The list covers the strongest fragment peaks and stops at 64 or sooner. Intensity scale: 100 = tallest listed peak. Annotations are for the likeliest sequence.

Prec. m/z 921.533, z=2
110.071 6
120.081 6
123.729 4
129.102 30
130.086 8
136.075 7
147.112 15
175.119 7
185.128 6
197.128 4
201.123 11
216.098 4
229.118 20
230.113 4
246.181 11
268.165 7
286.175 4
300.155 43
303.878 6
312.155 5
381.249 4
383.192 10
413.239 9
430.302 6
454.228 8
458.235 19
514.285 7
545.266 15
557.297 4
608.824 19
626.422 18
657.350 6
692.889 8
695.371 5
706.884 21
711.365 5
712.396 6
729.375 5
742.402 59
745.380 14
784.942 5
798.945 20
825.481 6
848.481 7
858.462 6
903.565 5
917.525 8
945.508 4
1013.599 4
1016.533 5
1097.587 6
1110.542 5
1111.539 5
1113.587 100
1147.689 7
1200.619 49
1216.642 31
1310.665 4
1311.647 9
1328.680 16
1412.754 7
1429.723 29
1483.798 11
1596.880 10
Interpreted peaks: 147.112: y1 +K, 246.181: y2 +V, 430.302: y4 +AI, 626.422: y6 +PV, 1147.689: y10, 312.155: b3 +(pyro)-QVT, 383.192: b4 +A, 454.228: b5 +A, 695.371: b7 +QL, 945.508: b9 +HL, 1216.642: b11 +RD, 608.824: b11(2+), 657.350: b12(2+) +P, 1412.754: b13 +V, 706.884: b13(2+), 1483.798: b14 +A, 742.402: b14(2+), 1596.880: b15 +I, 798.945: b15(2+), 848.481: b16(2+) +V, 129.102: y1-H2O, 130.086: y1-NH3, 917.525: a9, 268.165: internal PVA, 381.249: internal PVAI, 110.071: Imm-H
Putative IDs:
1) (pyro)-QVTAAQLHLRDPVAIVK, 0.99
Modifications: cyclisation to pyroglutamate on the N-terminus
Species: Homo sapiens
Observed mass: 1841.051 Da
Stretches of unproven order: Q1-T3, Q6-L7, H8-L9, R10-D11

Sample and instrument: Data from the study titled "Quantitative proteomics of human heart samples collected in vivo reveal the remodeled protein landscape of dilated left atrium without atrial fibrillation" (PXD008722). Sample from Homo sapiens. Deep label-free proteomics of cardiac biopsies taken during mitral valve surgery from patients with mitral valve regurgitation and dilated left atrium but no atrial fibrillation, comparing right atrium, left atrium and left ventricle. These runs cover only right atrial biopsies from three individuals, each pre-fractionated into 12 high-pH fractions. Conditions of this sample: material: right atrium biopsy; clinical group: mitral valve regurgitation; fraction: 2. Enzymatic digestion was performed using trypsin. Note that the data were acquired on Q Exactive with HCD fragmentation.